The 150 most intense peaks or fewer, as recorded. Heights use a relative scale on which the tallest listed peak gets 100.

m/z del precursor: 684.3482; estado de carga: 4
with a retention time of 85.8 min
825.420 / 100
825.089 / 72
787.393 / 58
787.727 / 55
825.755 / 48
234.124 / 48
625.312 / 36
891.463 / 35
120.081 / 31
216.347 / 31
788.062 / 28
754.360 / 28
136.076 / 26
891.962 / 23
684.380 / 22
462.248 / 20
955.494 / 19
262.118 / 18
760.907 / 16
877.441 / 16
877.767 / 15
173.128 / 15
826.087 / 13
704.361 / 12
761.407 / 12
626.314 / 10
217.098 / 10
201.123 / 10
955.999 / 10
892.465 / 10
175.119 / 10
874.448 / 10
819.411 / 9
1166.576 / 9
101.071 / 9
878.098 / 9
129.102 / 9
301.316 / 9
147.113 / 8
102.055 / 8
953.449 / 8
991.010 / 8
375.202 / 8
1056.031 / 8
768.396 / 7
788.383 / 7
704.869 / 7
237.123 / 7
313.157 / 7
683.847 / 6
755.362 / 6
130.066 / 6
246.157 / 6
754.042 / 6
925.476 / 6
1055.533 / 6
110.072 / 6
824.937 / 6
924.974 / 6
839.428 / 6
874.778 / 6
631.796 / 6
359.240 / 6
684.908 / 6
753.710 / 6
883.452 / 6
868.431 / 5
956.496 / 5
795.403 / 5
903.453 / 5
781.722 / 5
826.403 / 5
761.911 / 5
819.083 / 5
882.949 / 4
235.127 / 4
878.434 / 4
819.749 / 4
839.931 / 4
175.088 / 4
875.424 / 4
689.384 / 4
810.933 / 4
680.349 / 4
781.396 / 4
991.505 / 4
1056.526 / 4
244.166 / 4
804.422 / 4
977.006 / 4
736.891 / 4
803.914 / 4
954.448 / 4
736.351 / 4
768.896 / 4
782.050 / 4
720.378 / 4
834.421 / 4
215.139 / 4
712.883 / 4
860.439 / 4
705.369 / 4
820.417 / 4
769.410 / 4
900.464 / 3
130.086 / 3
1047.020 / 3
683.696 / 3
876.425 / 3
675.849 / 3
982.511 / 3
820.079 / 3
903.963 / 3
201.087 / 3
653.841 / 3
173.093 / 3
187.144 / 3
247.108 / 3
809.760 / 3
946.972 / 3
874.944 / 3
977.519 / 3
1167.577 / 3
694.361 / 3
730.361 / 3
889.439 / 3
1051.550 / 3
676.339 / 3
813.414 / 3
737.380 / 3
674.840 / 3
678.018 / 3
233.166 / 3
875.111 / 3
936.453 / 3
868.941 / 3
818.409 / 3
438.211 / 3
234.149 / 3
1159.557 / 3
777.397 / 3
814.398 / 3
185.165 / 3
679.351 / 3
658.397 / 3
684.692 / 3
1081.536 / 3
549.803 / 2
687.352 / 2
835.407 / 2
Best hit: NFITAEELRRELPPDQAEYCIAR
Confidence: very strong, 99%
Modifications: none; Mass error: +3.4 ppm; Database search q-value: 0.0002; Neutral mass: 2733.364 Da
Annotated peaks:
- 175.119: y1
- 246.157: y2
- 359.240: y3
- 462.248: y4
- 625.312: y5
- 313.157: y5 2+
- 754.360: y6
- 953.449: y8
- 631.796: y11 2+
- 753.710: y19 3+
- 787.393: y20 3+
- 825.089: y21 3+
- 262.118: b2
- 375.202: b3
- 680.349: b11 2+
- 736.891: b12 2+
- 891.463: b15 2+
- 955.494: b16 2+
- 991.010: b17 2+
- 1055.533: b18 2+
- 736.351: y6-H2O
- 824.937: b14-H2O 2+
- 882.949: b15-NH3 2+
- 946.972: b16-NH3 2+
- 1047.020: b18-NH3 2+
- 234.124: a2
- 173.093: internal TA
- 187.144: internal IT-CO
- 201.087: internal AE
- 215.139: internal IT
- 217.098: internal CI
- 101.071: immonium Q
- 102.055: immonium E
- 120.081: immonium F
- 136.076: immonium Y
- 235.127: a2 isotope
- 626.314: y5 isotope
- 754.042: y19 3+ isotope
- 755.362: y6 isotope
- 787.727: y20 3+ isotope
- 788.062: y20 3+ 2nd isotope
- 825.420: y21 3+ isotope
- 825.755: y21 3+ 2nd isotope
- 826.087: y21 3+ 3rd isotope
- 883.452: b15-NH3 2+ isotope
- 891.962: b15 2+ isotope
- 892.465: b15 2+ 2nd isotope
- 954.448: y8 isotope
- 955.999: b16 2+ isotope
- 956.496: b16 2+ 2nd isotope
- 991.505: b17 2+ isotope
- 1056.031: b18 2+ isotope
- 1056.526: b18 2+ 2nd isotope

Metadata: The sample was prepared from Mus musculus. The peptides come from proteins digested with trypsin. The mass spectrometer used was Q Exactive HF, with HCD as the fragmentation method.